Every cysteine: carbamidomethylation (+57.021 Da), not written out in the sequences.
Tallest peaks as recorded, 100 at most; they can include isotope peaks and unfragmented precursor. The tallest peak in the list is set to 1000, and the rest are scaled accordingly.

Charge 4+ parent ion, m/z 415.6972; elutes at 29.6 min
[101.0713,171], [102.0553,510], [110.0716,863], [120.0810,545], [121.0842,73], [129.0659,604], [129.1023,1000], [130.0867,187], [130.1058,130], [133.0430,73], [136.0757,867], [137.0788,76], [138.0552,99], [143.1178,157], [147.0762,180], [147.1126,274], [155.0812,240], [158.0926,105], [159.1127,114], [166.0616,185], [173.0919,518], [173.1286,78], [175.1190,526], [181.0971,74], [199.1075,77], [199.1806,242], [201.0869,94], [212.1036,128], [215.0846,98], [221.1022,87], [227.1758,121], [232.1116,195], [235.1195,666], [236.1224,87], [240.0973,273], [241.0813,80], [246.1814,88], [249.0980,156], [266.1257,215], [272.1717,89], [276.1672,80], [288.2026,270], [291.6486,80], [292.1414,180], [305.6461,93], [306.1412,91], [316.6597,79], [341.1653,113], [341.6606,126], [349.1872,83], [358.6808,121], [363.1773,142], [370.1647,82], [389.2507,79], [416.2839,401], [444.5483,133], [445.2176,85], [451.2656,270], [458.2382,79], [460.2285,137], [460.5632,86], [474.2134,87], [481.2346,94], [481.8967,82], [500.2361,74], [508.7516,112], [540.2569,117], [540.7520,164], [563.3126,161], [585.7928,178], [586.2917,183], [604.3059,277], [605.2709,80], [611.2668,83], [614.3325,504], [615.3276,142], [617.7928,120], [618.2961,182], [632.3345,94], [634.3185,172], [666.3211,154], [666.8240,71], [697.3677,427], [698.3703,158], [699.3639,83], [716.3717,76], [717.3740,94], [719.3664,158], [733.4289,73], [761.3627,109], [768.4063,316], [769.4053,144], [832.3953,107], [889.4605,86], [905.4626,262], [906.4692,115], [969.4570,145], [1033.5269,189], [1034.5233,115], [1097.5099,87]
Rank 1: AEQPHQHAM[+15.9949]YYLR - 99%
Modifications: oxidation on M9; Theoretical neutral mass: 1658.7624 Da; Error: -1.6 ppm; Explained intensity: 45%; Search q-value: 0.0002; Protein: Insulin-degrading enzyme (IDE, P14735); Residues: 675-687; Taxon: Homo sapiens; Order taken from the database: A1-E2
Marked peaks:
- 175.1190: y1
- 288.2026: y2
- 451.2656: y3
- 614.3325: y4
- 761.3627: y5
- 832.3953: y6
- 969.4570: y7
- 1097.5099: y8
- 617.7928: y9++
- 666.3211: y10++
- 444.5483: y10+++
- 201.0869: b2
- 158.0926: y1-NH3
- 697.3677: y5-CH4SO
- 768.4063: y6-CH4SO
- 905.4626: y7-CH4SO
- 1033.5269: y8-CH4SO
- 540.7520: y8-NH3++
- 585.7928: y9-CH4SO++
- 634.3185: y10-CH4SO++
- 173.0919: a2
- 363.1773: int. QPH
- 500.2361: int. PHQH
- 101.0713: imm(Q)
- 102.0553: imm(E)
- 110.0716: imm(H)
- 136.0757: imm(Y)
- 137.0788: imm(Y) isotope
- 586.2917: y9-CH4SO++ isotope
- 618.2961: y9++ isotope
- 666.8240: y10++ isotope
- 698.3703: y5-CH4SO isotope
- 769.4053: y6-CH4SO isotope
- 906.4692: y7-CH4SO isotope
- 1034.5233: y8-CH4SO isotope

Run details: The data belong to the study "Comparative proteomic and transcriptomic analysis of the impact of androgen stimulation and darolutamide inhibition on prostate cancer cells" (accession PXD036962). Sample: Homo sapiens. Recorded for this sample: strain: VCaP; material: prostate cancer cell line. Proteolysis was carried out with trypsin. Setup: Q Exactive Plus, HCD.